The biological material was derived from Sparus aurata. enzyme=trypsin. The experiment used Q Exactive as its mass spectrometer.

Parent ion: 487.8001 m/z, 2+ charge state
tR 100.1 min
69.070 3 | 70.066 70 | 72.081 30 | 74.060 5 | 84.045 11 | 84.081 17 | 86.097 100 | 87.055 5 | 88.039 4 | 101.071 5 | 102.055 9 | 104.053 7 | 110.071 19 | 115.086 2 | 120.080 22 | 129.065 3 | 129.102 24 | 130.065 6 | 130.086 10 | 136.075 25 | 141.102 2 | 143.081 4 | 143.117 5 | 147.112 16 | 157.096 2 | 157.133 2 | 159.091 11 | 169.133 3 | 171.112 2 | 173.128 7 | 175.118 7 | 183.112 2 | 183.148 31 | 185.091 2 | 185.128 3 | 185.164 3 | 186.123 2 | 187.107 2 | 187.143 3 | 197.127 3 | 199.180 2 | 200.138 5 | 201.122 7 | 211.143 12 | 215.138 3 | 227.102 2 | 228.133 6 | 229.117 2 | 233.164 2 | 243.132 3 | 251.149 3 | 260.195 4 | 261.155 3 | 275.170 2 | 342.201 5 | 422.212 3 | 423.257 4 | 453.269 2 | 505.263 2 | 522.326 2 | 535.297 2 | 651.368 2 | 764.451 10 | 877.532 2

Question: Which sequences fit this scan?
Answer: PILEVYLK, probable, 90%; ELVPLYLK, unlikely, 5%
More than one sequence is compatible with the scan.

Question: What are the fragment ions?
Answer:
147.112 y1
260.195 y2
423.257 y3
522.326 y4
651.368 y5
764.451 y6
877.532 y7
211.143 b2
453.269 b4
129.102 y1-H2O
130.086 y1-NH3
183.148 a2
201.122 internal-EV-CO
215.138 internal-LE-CO
229.117 internal-EV
243.132 internal-LE
342.201 internal-LEV
505.263 internal-LEVY
70.066 imm P
72.081 imm V
84.045 imm E-H2O
84.081 imm K-NH3
86.097 imm L/I
102.055 imm E
136.075 imm Y